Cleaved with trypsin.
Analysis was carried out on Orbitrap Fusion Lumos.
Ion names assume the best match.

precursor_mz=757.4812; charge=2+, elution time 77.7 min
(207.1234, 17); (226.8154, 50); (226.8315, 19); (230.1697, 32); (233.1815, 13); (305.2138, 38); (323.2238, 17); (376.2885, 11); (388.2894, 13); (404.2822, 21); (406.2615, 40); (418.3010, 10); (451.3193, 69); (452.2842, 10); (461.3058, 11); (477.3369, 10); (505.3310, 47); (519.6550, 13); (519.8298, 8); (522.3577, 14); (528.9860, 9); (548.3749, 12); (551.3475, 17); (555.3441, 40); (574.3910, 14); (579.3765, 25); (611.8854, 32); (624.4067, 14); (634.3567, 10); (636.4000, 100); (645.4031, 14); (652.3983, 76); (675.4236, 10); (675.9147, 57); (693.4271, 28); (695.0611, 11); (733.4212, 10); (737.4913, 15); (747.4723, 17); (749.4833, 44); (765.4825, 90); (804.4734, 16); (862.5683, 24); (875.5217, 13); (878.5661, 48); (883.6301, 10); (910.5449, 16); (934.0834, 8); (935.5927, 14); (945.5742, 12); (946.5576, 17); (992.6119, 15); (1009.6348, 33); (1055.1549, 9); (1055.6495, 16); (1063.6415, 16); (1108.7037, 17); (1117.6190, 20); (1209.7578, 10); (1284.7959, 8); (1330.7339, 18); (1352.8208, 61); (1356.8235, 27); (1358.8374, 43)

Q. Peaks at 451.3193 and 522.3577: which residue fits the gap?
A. Here the gap is 71.0384, a match for alanine (A) with its residue mass of 71.0371.

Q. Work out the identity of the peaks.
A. 451.3193 y1; 522.3577 y2; 579.3765 y3; 636.4000 y4; 749.4833 y5; 862.5683 y6; 1009.6348 y7; 1108.7037 y8; 406.2615 b1; 505.3310 b2; 652.3983 b3; 765.4825 b4; 878.5661 b5; 935.5927 b6; 992.6119 b7; 1063.6415 b8; 747.4723 b4-H2O; 477.3369 a2; 624.4067 a3; 737.4913 a4; 305.2138 cleaved tag

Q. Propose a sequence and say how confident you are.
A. [TMTpro]-TVFLIGGAK[TMTpro], probability 0.99

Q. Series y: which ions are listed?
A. y1, y2, y3, y4, y5, y6, y7 and y8.

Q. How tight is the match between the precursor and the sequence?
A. Expected m/z 757.4835; deviation -3.1 ppm.